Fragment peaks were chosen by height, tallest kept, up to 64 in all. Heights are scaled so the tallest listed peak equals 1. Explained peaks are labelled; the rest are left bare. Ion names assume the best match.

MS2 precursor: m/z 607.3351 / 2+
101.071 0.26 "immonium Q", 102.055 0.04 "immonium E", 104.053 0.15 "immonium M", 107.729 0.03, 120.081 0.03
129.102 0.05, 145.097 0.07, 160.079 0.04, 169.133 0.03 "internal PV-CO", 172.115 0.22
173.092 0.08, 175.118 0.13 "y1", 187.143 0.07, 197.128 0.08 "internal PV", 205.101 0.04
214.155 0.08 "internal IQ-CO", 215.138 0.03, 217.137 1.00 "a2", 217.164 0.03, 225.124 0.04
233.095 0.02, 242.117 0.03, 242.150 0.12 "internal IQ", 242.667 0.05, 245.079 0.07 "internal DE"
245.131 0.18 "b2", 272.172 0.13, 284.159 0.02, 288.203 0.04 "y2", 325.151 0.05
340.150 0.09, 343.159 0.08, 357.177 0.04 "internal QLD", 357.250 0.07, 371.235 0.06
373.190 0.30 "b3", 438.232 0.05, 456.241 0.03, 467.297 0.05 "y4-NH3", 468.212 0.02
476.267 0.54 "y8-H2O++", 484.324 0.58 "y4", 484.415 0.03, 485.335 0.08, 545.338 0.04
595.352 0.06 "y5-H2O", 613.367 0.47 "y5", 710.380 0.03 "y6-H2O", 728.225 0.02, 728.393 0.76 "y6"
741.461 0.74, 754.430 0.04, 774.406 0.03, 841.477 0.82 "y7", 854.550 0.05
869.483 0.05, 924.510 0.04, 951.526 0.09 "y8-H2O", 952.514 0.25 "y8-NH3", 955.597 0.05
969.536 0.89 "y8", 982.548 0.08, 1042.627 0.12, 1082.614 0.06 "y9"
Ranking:
- MIQLDEPVLR (99%)
Mods: none
Theoretical neutral mass: 1212.6536 Da
Share of listed intensity explained: 72%
Cleavages seen: 8 of 9
Protein's organism: Akkermansia muciniphila
Stretches of unproven order: P7-V8
Probably mixed in: TASTLPVISGLR/2 at m/z 607.86, with 173.09 b2, 545.34 y5, 741.46 y7, 854.55 y8, 955.60 y9, 1042.63 y10

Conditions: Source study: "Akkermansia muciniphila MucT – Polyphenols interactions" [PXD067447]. Organism: Akkermansia muciniphila ATCC BAA-835. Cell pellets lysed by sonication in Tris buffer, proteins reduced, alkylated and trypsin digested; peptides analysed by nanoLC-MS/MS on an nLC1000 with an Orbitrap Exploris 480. Experimental condition: strain: MucT (ATCC BAA-835); material: cells; medium: basal medium; treatment: vehicle control; time: 12 h. Protease used: trypsin. Spectra were acquired by HCD fragmentation; the instrument was Orbitrap Exploris 480.